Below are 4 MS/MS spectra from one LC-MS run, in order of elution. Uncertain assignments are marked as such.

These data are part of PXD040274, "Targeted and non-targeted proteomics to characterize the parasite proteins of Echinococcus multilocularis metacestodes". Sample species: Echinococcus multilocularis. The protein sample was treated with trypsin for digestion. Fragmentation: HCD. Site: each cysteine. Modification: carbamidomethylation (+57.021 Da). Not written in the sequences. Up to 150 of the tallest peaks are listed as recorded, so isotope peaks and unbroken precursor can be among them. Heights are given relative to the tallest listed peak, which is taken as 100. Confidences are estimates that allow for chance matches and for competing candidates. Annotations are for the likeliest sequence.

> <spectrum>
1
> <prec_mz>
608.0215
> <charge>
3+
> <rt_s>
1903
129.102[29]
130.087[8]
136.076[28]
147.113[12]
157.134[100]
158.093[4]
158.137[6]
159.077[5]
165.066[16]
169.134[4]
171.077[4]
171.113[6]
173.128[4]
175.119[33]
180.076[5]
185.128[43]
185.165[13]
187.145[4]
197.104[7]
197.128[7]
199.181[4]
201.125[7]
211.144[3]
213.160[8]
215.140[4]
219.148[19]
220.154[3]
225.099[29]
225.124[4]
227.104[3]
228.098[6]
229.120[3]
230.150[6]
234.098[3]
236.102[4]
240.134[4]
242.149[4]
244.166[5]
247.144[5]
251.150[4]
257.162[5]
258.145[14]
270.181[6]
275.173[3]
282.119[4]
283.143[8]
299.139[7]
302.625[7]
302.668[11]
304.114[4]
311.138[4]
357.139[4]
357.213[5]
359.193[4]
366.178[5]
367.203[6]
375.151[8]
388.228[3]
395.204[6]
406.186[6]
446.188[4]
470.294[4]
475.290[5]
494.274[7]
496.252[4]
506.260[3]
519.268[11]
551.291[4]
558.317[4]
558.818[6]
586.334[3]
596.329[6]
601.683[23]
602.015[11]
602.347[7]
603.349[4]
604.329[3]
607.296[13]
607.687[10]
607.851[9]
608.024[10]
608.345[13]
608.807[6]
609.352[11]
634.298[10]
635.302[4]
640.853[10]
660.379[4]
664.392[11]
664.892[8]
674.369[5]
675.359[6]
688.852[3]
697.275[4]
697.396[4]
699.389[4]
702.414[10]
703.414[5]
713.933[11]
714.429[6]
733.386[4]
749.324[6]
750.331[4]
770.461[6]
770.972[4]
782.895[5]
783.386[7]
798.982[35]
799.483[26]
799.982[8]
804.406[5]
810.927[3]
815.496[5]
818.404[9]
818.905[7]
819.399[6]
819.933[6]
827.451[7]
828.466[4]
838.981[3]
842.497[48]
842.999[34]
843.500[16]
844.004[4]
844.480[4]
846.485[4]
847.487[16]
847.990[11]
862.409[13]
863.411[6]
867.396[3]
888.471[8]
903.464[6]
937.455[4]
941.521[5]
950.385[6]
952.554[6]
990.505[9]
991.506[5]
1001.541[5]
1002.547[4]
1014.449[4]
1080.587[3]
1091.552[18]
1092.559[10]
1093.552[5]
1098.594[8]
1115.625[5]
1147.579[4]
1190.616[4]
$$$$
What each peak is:
175.119,y1
844.480,y8
1115.625,y11
558.317,y11^2
664.392,y13^2
713.933,y14^2
770.461,y15^2
798.982,y16^2
842.497,y17^2
225.099,b2
282.119,b3
395.204,b4
494.274,b5
158.093,y1-NH3
699.389,y7-NH3
827.451,y8-NH3
1098.594,y11-NH3
388.228,b8-H2O^2
846.485,b9-H2O
197.104,a2
601.683,p-H2O^3
607.687,p^3
240.134,int SGL-H2O
258.145,int SGL
270.181,int GLV
357.213,int SGLV
558.818,y11^2 iso1
602.015,p-H2O^3 iso1
602.347,p-H2O^3 iso2
608.024,p^3 iso1
664.892,y13^2 iso1
714.429,y14^2 iso1
799.483,y16^2 iso1
799.982,y16^2 iso2
842.999,y17^2 iso1
843.500,y17^2 iso2
844.004,y17^2 iso3
847.487,b9-H2O iso1
Best candidate: HSGLVLVSAIQTAGVGRR as its M+1 isotope - very likely
Modified residues: none
Bonds covered: 8 of 17
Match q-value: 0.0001
Residues whose order the peaks leave open: L6-V7, S8-I10, Q11-R17

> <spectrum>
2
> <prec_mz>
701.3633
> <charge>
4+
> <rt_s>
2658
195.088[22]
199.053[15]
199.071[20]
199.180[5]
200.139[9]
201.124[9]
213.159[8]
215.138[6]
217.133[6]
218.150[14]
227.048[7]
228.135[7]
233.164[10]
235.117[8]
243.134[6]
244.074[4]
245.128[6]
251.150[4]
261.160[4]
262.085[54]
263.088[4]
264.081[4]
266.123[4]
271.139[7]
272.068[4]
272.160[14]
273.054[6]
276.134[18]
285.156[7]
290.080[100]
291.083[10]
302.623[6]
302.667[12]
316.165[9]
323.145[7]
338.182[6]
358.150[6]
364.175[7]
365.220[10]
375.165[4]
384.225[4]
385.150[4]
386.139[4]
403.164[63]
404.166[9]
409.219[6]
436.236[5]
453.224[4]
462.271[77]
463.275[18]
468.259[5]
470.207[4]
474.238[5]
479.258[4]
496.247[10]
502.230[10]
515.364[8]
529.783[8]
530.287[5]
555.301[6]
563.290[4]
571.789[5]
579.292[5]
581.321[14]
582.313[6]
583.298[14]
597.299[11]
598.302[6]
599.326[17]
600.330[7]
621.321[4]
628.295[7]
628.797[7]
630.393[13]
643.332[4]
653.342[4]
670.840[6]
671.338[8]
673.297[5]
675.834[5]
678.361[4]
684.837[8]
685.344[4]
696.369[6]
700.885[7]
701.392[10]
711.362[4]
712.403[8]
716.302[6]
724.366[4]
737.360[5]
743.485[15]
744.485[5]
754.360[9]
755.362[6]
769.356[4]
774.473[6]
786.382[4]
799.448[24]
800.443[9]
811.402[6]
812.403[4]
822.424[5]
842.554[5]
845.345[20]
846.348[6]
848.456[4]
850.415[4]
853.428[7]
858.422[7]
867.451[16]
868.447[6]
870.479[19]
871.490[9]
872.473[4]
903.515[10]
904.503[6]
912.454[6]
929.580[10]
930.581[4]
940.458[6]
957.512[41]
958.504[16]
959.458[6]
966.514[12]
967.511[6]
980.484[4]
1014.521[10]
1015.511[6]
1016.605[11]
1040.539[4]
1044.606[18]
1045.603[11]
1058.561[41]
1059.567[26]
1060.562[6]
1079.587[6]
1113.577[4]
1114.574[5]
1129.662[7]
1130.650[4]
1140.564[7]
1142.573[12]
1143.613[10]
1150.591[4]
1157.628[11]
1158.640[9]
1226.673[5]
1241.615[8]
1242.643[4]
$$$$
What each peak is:
218.150,y2
365.220,y3
462.271,y4
599.326,y5
712.403,y6
799.448,y7
870.479,y8
957.512,y9
479.258,y9^2
1058.561,y10
529.783,y10^2
1157.628,y11
290.080,b2
403.164,b3
502.230,b4
673.297,b6
786.382,b7
628.295,b11^2
684.837,b12^2
200.139,y2-H2O
201.124,y2-NH3
1040.539,y10-H2O
272.068,b2-H2O
385.150,b3-H2O
769.356,b7-NH3
675.834,b12-H2O^2
262.085,a2
375.165,a3
474.238,a4
195.088,int GH
213.159,int LV
215.138,int EL-CO
217.133,int PF-CO
228.135,int NL
233.164,int LF-CO
235.117,int HP
243.134,int EL
245.128,int PF
251.150,int LH
261.160,int LF
266.123,int HQ
271.139,int VGN
272.160,int ASL
276.134,int FQ
285.156,int GNL
316.165,int PFA
323.145,int GHQ
338.182,int SLH
384.225,int LVGN
409.219,int ASLH
453.224,int HPFA
263.088,a2 iso1
291.083,b2 iso1
404.166,b3 iso1
463.275,y4 iso1
530.287,y10^2 iso1
600.330,y5 iso1
628.797,b11^2 iso1
685.344,b12^2 iso1
871.490,y8 iso1
1059.567,y10 iso1
1060.562,y10 iso2
1158.640,y11 iso1
Best candidate: CELVGNLFGHQIFQVTSASLHPFAK as its M+2 isotope - near certain
Modified residues: only the fixed ones
Bonds covered: 17 of 24
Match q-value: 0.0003
Residues whose order the peaks leave open: C1-E2, G5-N6, F8-Q11, F13-Q14, A24-K25

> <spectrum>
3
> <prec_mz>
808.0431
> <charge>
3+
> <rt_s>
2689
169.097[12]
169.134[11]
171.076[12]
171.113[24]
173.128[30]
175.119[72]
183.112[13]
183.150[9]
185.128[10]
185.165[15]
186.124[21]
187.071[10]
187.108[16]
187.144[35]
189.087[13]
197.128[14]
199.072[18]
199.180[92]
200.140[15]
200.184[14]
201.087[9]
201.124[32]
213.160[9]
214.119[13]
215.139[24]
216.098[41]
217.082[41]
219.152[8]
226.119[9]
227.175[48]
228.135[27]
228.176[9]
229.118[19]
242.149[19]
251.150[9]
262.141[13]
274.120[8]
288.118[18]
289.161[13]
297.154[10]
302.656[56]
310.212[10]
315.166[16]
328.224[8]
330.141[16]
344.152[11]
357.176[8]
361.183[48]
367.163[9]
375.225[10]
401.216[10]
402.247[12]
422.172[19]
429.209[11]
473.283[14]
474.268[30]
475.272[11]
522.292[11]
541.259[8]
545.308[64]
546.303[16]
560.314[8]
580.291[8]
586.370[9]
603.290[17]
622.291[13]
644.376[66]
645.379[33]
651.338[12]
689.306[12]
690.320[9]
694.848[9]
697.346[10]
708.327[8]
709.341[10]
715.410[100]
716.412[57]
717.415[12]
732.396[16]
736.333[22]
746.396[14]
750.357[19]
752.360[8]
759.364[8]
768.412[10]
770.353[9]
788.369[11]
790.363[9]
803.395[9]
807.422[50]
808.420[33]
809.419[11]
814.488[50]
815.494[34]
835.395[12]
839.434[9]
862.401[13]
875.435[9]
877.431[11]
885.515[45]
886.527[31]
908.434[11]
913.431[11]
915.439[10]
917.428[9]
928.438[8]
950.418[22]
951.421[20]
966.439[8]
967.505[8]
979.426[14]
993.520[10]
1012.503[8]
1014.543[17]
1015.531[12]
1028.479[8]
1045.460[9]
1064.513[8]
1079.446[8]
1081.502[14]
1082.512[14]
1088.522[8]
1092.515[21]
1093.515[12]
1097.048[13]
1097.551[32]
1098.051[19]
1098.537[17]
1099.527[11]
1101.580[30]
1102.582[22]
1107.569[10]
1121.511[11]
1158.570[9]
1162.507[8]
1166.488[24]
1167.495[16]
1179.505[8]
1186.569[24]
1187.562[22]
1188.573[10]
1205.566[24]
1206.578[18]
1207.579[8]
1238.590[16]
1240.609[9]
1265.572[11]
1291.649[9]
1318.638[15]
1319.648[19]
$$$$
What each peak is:
175.119,y1
289.161,y3
402.247,y4
473.283,y5
586.370,y6
746.396,y7
877.431,y8
1121.511,y10
966.439,y17^2
429.209,b7^2
928.438,b8
187.108,a2
Best candidate: DVYLHTQAQ[Deamidated]MLDEMCLALGGR - toss-up; or DVYLHTQ[Deamidated]AQMLDEMCLALGGR - long shot

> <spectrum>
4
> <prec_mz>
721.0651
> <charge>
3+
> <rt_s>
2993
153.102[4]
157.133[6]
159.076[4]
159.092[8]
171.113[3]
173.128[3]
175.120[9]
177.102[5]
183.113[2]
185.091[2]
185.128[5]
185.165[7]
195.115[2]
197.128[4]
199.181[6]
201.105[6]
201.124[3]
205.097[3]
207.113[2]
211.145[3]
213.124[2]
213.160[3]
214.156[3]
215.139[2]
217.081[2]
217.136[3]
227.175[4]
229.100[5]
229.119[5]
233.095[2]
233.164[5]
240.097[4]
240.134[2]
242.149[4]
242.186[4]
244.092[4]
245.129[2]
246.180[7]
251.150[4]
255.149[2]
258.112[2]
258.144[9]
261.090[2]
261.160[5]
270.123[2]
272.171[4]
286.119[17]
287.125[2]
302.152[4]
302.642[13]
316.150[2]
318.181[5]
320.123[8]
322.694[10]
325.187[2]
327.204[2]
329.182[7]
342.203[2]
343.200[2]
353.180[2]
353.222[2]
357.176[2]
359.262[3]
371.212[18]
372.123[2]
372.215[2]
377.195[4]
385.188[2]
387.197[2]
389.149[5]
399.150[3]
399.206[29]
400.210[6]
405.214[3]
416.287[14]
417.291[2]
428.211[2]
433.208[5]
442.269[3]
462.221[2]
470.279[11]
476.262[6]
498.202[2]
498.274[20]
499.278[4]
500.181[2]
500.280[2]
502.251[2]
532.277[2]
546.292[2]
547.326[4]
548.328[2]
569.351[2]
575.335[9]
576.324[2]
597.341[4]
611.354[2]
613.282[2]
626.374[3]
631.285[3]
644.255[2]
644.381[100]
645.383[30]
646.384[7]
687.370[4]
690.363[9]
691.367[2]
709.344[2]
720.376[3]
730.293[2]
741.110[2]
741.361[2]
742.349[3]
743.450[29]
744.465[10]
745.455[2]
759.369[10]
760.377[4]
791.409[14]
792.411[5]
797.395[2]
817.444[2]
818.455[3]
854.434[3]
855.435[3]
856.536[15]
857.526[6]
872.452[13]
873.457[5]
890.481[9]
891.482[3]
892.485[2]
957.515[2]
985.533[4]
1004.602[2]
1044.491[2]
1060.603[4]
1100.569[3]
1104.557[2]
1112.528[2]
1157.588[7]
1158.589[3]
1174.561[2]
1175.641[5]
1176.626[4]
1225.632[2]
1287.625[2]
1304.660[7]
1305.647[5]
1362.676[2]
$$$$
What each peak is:
246.180,y2
359.262,y3
416.287,y4
547.326,y5
644.381,y6
322.694,y6^2
743.450,y7
856.536,y8
1060.603,y10
1175.641,y11
242.186,b2
759.369,b6
872.452,b7
985.533,b8
1100.569,b9
1157.588,b10
1304.660,b11
353.222,b3-H2O
741.361,b6-H2O
742.349,b6-NH3
854.434,b7-H2O
855.435,b7-NH3
428.211,b7-NH3^2
1287.625,b11-NH3
286.119,int PMG
302.152,int MGL
318.181,int GFL
320.123,int DGF
342.203,int LLD
385.188,int VPMG
389.149,int MEQ
399.206,int PMGL
433.208,int LDGF
498.274,int PMGLV
287.125,int PMG iso1
400.210,int PMGL iso1
417.291,y4 iso1
499.278,int PMGLV iso1
500.280,int PMGLV iso2
548.328,y5 iso1
645.383,y6 iso1
646.384,y6 iso2
760.377,b6 iso1
873.457,b7 iso1
1158.589,b10 iso1
Best candidate: LKEMEQLLDGFLVPMGLVK as its M+1 isotope - near certain
Modified residues: none
Bonds covered: 13 of 18
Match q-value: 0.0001
Residues whose order the peaks leave open: L1-K2, E3-Q6, V18-K19